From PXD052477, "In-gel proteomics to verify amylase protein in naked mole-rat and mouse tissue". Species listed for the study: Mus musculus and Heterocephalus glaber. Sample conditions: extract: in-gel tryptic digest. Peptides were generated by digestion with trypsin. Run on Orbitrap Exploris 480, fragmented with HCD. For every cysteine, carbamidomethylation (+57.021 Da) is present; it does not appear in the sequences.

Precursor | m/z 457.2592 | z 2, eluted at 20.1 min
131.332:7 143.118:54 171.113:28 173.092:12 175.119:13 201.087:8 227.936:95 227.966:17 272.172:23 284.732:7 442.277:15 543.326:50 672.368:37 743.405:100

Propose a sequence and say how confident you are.
AVAETAVPR
Reliability: 99%
Lower-ranked matches: none found

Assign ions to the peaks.
143.118 a2
171.113 b2
173.092 int. TA
175.119 y1
201.087 int. AE
272.172 y2
442.277 y4
543.326 y5
672.368 y6
743.405 y7

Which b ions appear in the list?
b2.

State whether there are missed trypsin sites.
There are none.